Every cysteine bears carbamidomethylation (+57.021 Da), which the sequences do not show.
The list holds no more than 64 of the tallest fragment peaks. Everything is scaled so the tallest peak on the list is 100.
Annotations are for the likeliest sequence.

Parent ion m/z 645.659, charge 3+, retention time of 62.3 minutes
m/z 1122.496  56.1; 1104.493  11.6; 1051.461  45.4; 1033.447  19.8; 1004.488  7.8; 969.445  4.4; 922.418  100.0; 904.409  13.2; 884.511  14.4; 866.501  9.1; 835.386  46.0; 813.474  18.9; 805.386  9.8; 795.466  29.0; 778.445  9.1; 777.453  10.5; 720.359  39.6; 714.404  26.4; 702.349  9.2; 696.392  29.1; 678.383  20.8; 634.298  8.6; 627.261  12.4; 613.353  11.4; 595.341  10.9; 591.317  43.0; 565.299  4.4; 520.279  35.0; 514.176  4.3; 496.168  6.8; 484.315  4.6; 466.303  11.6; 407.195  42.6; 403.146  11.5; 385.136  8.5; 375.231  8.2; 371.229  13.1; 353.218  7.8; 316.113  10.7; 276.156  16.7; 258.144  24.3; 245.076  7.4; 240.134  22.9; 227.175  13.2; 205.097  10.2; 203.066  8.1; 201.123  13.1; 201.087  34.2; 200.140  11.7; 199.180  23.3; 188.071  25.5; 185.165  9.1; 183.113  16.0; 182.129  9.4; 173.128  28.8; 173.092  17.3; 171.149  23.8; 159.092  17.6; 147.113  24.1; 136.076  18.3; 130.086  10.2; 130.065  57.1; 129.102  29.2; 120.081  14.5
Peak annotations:
m/z 922.418: y(8)
m/z 1122.496: y(10)
m/z 835.386: y(7)
m/z 1051.461: y(9)
m/z 591.317: y(5)
m/z 407.195: y(3)
m/z 720.359: y(6)
m/z 520.279: y(4)
m/z 201.087: int AE
m/z 129.102: y(1)-H2O
m/z 696.392: b(6)-H2O
m/z 795.466: b(7)-H2O
m/z 173.128: int TV-CO
m/z 714.404: b(6)
m/z 258.144: b(2)
m/z 147.113: y(1)
m/z 199.180: int LL-CO
m/z 240.134: b(2)-H2O
m/z 1033.447: y(9)-H2O
m/z 813.474: b(7)
m/z 173.092: int AE-CO
m/z 276.156: y(2)
m/z 183.113: int TV-H2O
m/z 884.511: b(8)
m/z 904.409: y(8)-H2O
m/z 227.175: int LL
m/z 201.123: int TV
m/z 371.229: b(3)
m/z 1104.493: y(10)-H2O
m/z 466.303: b(4)-H2O
m/z 403.146: int AESD
m/z 613.353: b(5)
m/z 595.341: b(5)-H2O
m/z 316.113: int DEA
m/z 130.086: y(1)-NH3
m/z 702.349: y(6)-H2O
m/z 866.501: b(8)-H2O
m/z 203.066: int SD
m/z 353.218: b(3)-H2O
m/z 245.076: int DE
m/z 484.315: b(4)
Match: EKLLETVAESDEALMEK [99%]
Molecular formula: C82H139N19O32S
Monoisotopic mass: 1933.9554 Da
Backbone bonds with an ion: 15 of 16

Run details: Peptides were generated by digestion with trypsin. Recorded with HCD fragmentation (instrument: Q Exactive).